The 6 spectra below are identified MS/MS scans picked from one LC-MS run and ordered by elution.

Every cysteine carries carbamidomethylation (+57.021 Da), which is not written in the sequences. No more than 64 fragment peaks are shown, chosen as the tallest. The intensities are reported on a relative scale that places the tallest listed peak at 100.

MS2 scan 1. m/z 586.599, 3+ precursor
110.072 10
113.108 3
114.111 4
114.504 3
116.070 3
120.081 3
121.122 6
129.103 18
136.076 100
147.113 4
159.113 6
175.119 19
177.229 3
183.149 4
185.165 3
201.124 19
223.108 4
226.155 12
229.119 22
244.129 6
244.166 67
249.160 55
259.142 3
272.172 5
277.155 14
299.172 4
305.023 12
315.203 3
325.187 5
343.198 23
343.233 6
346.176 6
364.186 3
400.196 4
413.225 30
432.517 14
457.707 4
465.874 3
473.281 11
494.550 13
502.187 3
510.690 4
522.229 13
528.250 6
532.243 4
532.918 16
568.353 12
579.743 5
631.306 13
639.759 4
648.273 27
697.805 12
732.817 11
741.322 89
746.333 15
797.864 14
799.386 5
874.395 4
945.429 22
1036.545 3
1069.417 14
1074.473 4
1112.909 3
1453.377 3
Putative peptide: YLSVHDEDRDDHTR 99%
Modifications: none | Protein: Cytoplasmic dynein 1 light intermediate chain 2 (DYNC1LI2, O43237) | Precursor neutral mass: 1756.775 Da
Peak identities: 175.119 -> y1, 413.225 -> y3, 528.250 -> y4, 799.386 -> y6, 400.196 -> y6^2, 457.707 -> y7^2, 522.229 -> y8^2, 579.743 -> y9^2, 648.273 -> y10^2, 697.805 -> y11^2, 741.322 -> y12^2, 494.550 -> y12^3, 797.864 -> y13^2, 532.243 -> y13^3, 277.155 -> b2, 364.186 -> b3, 639.759 -> y10-17^2, 259.142 -> b2-18, 346.176 -> b3-18, 732.817 -> b12-18^2, 249.160 -> a2, 201.124 -> internal LS, 502.187 -> internal DRDD, 110.072 -> immonium H, 136.076 -> immonium Y

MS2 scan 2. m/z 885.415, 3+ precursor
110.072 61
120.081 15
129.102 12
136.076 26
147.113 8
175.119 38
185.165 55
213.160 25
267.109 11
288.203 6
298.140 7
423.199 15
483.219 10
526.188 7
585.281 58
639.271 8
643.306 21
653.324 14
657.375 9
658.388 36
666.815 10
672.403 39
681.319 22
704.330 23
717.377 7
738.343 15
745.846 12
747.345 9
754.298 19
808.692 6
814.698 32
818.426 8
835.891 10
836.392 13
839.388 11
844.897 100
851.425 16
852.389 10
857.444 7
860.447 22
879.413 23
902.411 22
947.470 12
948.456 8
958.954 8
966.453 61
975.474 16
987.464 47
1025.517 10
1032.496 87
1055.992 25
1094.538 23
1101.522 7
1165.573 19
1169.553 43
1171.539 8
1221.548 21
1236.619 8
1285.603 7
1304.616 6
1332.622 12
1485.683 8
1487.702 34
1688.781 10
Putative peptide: VISDEHGIDPTGTYHGDSDLQLER 99%
Modifications: none | Precursor neutral mass: 2653.223 Da
Peak identities: 175.119 -> y1, 658.388 -> y5, 860.447 -> y7, 975.474 -> y8, 1032.496 -> y9, 1169.553 -> y10, 585.281 -> y10^2, 1332.622 -> y11, 666.815 -> y11^2, 745.846 -> y13^2, 1688.781 -> y15, 844.897 -> y15^2, 902.411 -> y16^2, 958.954 -> y17^2, 987.464 -> y18^2, 1055.992 -> y19^2, 1221.548 -> y22^2, 814.698 -> y22^3, 852.389 -> y23^3, 213.160 -> b2, 681.319 -> b6, 738.343 -> b7, 851.425 -> b8, 966.453 -> b9, 1485.683 -> b14, 835.891 -> y15-18^2, 836.392 -> y15-17^2, 1304.616 -> b13-18, 185.165 -> a2, 653.324 -> a6, 879.413 -> parent-18^3, 267.109 -> internal EH, 423.199 -> internal HGID, 110.072 -> immonium H, 136.076 -> immonium Y

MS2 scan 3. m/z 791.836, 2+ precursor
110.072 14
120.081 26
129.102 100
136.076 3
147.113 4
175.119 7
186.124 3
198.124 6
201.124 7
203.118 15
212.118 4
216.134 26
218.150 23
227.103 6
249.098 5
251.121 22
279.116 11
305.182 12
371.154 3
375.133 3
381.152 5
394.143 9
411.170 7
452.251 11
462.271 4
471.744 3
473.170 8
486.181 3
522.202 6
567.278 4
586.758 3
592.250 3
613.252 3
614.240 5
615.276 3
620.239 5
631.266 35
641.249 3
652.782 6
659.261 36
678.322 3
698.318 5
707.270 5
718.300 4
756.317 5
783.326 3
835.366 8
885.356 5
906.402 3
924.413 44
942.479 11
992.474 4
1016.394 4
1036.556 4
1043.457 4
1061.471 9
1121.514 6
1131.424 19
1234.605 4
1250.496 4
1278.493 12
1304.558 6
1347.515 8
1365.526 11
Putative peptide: FMDQHPEMDFSKA 99%
Modifications: none | Protein: Nuclear migration protein nudC (NUDC, Q9Y266) | Precursor neutral mass: 1581.657 Da
Peak identities: 218.150 -> y2, 305.182 -> y3, 452.251 -> y4, 567.278 -> y5, 698.318 -> y6, 924.413 -> y8, 1061.471 -> y9, 1304.558 -> y11, 652.782 -> y11^2, 718.300 -> y12^2, 279.116 -> b2, 394.143 -> b3, 522.202 -> b4, 659.261 -> b5, 756.317 -> b6, 885.356 -> b7, 1016.394 -> b8, 1131.424 -> b9, 1278.493 -> b10, 1365.526 -> b11, 201.124 -> y2-17, 906.402 -> y8-18, 1043.457 -> y9-18, 586.758 -> y10-17^2, 641.249 -> b5-18, 1347.515 -> b11-18, 251.121 -> a2, 631.266 -> a5, 1250.496 -> a10, 783.326 -> parent-17^2, 198.124 -> internal SK-18, 216.134 -> internal SK, 227.103 -> internal PE, 375.133 -> internal MDQ, 381.152 -> internal DQH, 473.170 -> internal PEMD, 620.239 -> internal PEMDF, 707.270 -> internal PEMDFS, 110.072 -> immonium H, 120.081 -> immonium F

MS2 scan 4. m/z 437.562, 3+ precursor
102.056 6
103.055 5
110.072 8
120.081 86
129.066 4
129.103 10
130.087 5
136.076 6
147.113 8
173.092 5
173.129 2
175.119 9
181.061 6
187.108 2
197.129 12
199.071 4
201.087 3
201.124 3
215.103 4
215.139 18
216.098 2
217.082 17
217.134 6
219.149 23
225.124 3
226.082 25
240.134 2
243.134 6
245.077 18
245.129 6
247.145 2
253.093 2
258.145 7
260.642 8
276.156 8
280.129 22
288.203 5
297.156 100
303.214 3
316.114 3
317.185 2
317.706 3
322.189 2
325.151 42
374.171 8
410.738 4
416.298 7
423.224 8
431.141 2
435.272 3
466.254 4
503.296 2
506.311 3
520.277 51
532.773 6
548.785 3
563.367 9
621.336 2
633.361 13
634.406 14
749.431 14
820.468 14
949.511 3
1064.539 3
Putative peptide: FVDEADAFLRK 99%
Modifications: none | Precursor neutral mass: 1309.664 Da
Peak identities: 147.113 -> y1, 303.214 -> y2, 416.298 -> y3, 563.367 -> y4, 634.406 -> y5, 317.706 -> y5^2, 749.431 -> y6, 820.468 -> y7, 410.738 -> y7^2, 949.511 -> y8, 1064.539 -> y9, 532.773 -> y9^2, 247.145 -> b2, 129.103 -> y1-18, 130.087 -> y1-17, 466.254 -> y8-18^2, 219.149 -> a2, 316.114 -> internal DEA, 431.141 -> internal DEAD, 102.056 -> immonium E, 120.081 -> immonium F

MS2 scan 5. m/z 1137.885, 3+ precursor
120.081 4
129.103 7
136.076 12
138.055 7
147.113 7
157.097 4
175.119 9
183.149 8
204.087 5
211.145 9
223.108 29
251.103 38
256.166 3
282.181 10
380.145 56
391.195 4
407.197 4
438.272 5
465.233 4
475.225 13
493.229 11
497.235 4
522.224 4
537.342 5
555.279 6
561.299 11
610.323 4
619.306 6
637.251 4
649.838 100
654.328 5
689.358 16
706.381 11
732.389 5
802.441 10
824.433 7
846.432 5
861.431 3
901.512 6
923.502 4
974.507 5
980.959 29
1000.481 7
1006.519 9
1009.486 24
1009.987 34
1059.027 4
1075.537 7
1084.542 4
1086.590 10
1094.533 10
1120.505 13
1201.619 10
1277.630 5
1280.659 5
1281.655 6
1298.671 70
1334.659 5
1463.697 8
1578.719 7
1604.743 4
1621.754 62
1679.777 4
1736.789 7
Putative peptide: [+43.0058]-EQEMATVASSSSLEKSYELPDGQVITIGNER 90%
Modifications: carbamylation on the N-terminus | Protein: POTE ankyrin domain family member F (POTEF, A5A3E0) | Precursor neutral mass: 3410.633 Da
Peak identities: 175.119 -> y1, 475.225 -> y4, 689.358 -> y6, 802.441 -> y7, 901.512 -> y8, 1086.590 -> y10, 1201.619 -> y11, 1298.671 -> y12, 649.838 -> y12^2, 706.381 -> y13^2, 1280.659 -> y12-18, 1281.655 -> y12-17, 183.149 -> internal LP-28, 211.145 -> internal LP, 223.108 -> internal SY-28, 251.103 -> internal SY, 380.145 -> internal SYE, 493.229 -> internal SYEL, 497.235 -> internal PDGQV, 610.323 -> internal PDGQVI, 136.076 -> immonium Y

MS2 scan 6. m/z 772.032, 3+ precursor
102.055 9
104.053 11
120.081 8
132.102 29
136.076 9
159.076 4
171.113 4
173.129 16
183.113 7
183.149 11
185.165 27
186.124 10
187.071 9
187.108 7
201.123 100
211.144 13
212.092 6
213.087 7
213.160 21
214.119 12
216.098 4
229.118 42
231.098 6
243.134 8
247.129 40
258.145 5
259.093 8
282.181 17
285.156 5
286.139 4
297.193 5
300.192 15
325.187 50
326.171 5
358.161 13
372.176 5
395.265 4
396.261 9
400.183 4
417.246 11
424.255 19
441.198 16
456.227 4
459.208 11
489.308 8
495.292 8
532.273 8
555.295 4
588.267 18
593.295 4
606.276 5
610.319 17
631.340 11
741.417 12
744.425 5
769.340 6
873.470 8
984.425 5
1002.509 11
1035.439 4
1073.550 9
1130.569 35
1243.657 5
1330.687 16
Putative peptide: DIETFYNTSIEEMPLNVADL 90%
Modifications: none | Protein: Eukaryotic initiation factor 4A-I (EIF4A1, P60842) | Precursor neutral mass: 2313.074 Da
Peak identities: 132.102 -> y1, 247.129 -> y2, 741.417 -> y7, 229.118 -> b2, 358.161 -> b3, 459.208 -> b4, 606.276 -> b5, 769.340 -> b6, 984.425 -> b8, 441.198 -> b4-18, 588.267 -> b5-18, 201.123 -> a2, 285.156 -> internal NVA, 286.139 -> internal VAD, 325.187 -> internal PLN, 372.176 -> internal IEE, 400.183 -> internal NVAD, 424.255 -> internal PLNV, 456.227 -> internal MPLN, 495.292 -> internal PLNVA, 610.319 -> internal PLNVAD, 102.055 -> immonium E, 104.053 -> immonium M, 120.081 -> immonium F, 136.076 -> immonium Y

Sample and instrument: The sample was obtained from Homo sapiens. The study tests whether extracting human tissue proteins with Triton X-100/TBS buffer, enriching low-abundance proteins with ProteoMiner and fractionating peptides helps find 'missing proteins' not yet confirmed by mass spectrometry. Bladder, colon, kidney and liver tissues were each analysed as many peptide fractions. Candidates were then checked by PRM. The sample: material: kidney tissue; method: LC-MS/MS, Q Exactive HF. Ions fragmented via HCD.